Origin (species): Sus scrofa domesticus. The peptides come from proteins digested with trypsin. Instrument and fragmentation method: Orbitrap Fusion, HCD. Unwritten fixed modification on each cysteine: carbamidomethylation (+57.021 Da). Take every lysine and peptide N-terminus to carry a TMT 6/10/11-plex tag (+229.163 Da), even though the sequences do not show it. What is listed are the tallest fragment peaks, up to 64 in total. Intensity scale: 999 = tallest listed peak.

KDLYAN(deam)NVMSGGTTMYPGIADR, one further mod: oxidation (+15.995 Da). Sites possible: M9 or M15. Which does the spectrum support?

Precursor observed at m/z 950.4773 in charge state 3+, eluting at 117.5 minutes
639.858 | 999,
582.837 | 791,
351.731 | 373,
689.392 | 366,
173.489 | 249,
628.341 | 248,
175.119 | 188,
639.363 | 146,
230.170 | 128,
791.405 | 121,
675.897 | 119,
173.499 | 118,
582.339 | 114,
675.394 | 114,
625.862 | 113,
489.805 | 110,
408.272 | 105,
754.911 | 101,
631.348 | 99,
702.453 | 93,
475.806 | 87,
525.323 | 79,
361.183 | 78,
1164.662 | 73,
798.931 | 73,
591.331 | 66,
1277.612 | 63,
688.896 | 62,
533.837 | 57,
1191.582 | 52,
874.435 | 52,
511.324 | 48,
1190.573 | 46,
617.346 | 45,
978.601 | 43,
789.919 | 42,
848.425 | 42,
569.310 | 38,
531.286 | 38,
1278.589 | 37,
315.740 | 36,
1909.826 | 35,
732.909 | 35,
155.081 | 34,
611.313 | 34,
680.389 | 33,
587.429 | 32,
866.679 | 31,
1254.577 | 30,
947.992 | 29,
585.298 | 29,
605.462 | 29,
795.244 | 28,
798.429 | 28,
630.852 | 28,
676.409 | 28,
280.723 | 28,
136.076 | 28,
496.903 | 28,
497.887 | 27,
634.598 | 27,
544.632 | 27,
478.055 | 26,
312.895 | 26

With the modification on M15 there is a fit to b9²⁺ at 754.911, b10²⁺ at 798.429 and y12 at 1254.577; with it on M9 there is not. It is on M15, making the peptide KDLYAN(deam)NVMSGGTTM(ox)YPGIADR.

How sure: 0.98
Peaks accounted for:
175.12: y1
361.18: y3
531.29: y5
628.34: y6
791.41: y7
1254.58: y12
587.43: b1
702.45: b2
351.73: b2²⁺
408.27: b3²⁺
978.60: b4
489.81: b4²⁺
525.32: b5²⁺
1164.66: b6
582.84: b6²⁺
639.86: b7²⁺
689.39: b8²⁺
754.91: b9²⁺
798.43: b10²⁺
611.31: y6-NH3
874.44: y8-CH4SO
1190.57: y12-CH4SO
1277.61: y13-CH4SO
630.85: b7-H2O²⁺
631.35: b7-NH3²⁺
680.39: b8-H2O²⁺
789.92: b10-NH3²⁺
947.99: b14-NH3²⁺
155.08: int. PG
136.08: Imm-Y
230.17: intact tag
1191.58: y12-CH4SO isotope